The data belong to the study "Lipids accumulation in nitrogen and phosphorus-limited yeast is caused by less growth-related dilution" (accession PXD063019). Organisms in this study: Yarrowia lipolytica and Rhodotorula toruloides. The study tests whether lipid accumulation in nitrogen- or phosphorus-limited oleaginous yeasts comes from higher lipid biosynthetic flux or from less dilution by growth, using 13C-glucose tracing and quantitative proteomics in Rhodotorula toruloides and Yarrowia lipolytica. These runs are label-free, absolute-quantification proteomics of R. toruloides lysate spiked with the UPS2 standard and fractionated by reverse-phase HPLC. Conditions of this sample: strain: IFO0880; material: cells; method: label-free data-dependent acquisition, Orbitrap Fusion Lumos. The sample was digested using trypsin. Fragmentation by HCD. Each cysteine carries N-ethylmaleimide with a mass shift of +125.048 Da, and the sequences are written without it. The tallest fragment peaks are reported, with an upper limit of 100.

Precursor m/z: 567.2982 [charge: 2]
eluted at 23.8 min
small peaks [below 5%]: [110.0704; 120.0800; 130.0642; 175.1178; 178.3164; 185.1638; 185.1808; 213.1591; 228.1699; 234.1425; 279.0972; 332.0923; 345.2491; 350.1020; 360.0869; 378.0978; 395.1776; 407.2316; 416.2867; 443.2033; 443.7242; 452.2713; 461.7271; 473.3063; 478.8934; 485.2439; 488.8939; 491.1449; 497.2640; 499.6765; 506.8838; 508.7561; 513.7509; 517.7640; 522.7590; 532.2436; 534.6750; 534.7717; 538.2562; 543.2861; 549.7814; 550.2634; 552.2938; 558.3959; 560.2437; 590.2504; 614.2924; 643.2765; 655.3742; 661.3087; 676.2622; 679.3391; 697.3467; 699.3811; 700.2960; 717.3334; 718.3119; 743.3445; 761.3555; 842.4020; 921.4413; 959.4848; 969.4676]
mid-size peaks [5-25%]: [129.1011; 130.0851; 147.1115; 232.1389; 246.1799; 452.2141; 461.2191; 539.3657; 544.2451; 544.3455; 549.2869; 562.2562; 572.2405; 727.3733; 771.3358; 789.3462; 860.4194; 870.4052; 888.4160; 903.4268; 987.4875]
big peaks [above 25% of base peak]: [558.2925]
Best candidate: VLSHEAGAVVK, carrying an aluminium ion in place of three protons (+23.958 Da) at an undetermined site
Chance of being right: 90%
Observed mass: 1132.582 Da
Peak assignments:
imm. H: 110.0704
y1-H2O: 129.1011
y1-NH3: 130.0851
y1: 147.1115
a2: 185.1638
b2: 213.1591
y2-H2O: 228.1699
y2: 246.1799
y3: 345.2491
int. SHE(al)-H2O: 360.0869
int. SHE(al): 378.0978
b8^2: 395.1776
y4: 416.2867
y9-H2O^2: 452.2141
y9^2: 461.2191
y5: 473.3063
b10-H2O^2: 485.2439
y10-H2O^2: 508.7561
y10^2: 517.7640
y6: 544.3455
parent-H2O^2: 558.2925
a5: 562.2562
b5-H2O: 572.2405
b5: 590.2504
b6-H2O: 643.2765
y7-H2O: 679.3391
y7: 697.3467
b7-H2O: 700.2960
b7: 718.3119
a8: 761.3555
b8-H2O: 771.3358
b8: 789.3462
a9: 860.4194
b9-H2O: 870.4052
b9: 888.4160
y9-H2O: 903.4268
y9: 921.4413
a10: 959.4848
b10-H2O: 969.4676
b10: 987.4875